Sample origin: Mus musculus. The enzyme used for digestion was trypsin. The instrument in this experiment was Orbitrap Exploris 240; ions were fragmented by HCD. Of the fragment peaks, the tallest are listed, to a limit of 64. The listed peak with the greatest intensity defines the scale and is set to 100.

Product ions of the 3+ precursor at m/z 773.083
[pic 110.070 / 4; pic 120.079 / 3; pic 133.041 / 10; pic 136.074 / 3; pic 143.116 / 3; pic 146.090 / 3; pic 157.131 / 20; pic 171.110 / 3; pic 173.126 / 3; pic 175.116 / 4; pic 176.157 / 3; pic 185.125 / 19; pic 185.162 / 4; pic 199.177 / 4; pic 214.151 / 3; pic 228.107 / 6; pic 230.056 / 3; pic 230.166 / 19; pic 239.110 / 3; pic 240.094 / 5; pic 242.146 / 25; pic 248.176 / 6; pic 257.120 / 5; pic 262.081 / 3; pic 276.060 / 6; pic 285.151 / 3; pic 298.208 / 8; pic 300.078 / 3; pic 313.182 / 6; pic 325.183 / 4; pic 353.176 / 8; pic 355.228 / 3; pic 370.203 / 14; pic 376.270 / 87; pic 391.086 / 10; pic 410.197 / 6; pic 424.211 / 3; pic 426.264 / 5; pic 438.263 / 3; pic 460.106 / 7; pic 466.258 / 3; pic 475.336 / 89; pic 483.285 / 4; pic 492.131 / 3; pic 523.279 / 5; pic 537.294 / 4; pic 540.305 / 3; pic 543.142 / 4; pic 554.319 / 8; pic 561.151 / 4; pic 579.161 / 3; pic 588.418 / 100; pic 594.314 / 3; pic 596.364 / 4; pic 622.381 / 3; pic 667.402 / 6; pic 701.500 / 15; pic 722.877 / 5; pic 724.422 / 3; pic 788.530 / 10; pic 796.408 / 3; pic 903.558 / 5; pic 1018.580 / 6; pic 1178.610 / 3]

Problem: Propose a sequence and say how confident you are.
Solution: AILQQLGLNSTC(+57.02)DDSILVK(+229.16)
Reliability: 99%
Runners-up: n/a

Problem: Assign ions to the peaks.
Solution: y(3) 588.418, y(2) 475.336, y(1) 376.270, internal LQ 242.146, a(2) 157.131, b(2) 185.125, whole tag 230.166, y(4) 701.500, internal LQQ 370.203, internal C(+57.02)DD 391.086, y(5) 788.530, imm(C(cam)) 133.041, b(5) 554.319, b(3) 298.208, b(6) 667.402, y(7) 1018.580, internal C(+57.02)D 276.060, internal QQ 257.120, y(6) 903.558, b(4) 426.264, b(5)-NH3 537.294, internal ILQQ 483.285, b(7) 724.422, internal TC(+57.02)DD 492.131, internal LG-CO 143.116, internal TC(+57.02) 262.081, internal LQ-CO 214.151, internal ILQ 355.228, y(8) 1178.610, internal GLN 285.151, internal LG 171.110